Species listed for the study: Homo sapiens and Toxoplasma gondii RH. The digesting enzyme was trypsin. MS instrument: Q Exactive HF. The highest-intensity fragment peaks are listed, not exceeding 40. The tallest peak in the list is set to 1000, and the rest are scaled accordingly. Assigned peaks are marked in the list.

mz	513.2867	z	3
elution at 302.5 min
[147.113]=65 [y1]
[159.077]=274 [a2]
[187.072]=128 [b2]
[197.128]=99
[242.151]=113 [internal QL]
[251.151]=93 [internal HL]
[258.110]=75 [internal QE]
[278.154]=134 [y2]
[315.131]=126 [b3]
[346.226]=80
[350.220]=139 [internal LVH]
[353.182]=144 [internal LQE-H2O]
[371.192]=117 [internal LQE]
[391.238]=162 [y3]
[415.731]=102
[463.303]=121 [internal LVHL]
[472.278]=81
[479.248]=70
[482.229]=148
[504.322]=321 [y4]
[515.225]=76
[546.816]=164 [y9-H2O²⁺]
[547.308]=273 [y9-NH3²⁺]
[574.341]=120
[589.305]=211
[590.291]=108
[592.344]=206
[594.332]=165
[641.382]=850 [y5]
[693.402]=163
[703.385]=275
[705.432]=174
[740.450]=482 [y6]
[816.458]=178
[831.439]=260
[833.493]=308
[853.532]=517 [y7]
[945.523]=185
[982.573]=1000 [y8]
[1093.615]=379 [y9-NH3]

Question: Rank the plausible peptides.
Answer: DAQLQELVHLLMK
ID confidence: 99%
Other candidates: none found

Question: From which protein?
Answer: Transportin-3 (BN1205_081450, V4ZEH7, Toxoplasma gondii), residues 510 to 522.

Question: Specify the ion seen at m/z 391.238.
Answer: Identity of m/z 391.238: y3 - the last 3 residues (LMK), charge 1+.